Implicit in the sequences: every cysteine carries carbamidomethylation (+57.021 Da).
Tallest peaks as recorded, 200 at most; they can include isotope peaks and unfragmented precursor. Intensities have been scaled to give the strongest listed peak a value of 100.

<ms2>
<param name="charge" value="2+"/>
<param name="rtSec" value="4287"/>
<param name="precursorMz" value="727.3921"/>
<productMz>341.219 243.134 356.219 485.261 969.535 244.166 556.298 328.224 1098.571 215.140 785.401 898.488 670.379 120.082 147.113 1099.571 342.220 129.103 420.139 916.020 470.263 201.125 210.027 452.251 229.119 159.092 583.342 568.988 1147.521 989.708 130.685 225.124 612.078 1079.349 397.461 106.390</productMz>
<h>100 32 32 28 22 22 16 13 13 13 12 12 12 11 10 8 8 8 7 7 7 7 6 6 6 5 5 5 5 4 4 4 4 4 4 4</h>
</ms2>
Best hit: (+27.99)-TLLEAIDSIEPPK
P(correct): 70%
Could also be: T(+27.99)LLEAIDSIEPPK, probability 20%
Precursor neutral mass: 1452.770 Da
Peak labels, assuming the first:
y3 341.219
b2 243.134
b3 356.219
b4 485.261
y9 969.535
y2 244.166
b5 556.298
a3 328.224
y10 1098.571
a2 215.140
y7 785.401
y8 898.488
y6 670.379
y1 147.113
y10 isotope 1099.571
y3 isotope 342.220
y1-H2O 129.103
y4 470.263
internal-SI 201.125
y4-H2O 452.251
internal-ID 229.119
y5 583.342
b2-H2O 225.124

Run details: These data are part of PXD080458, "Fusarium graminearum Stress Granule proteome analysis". Taxon: Fusarium graminearum. Recorded for this sample: extract: stress granule-enriched fraction. Digestion was done with trypsin. Acquisition instrument: Q Exactive.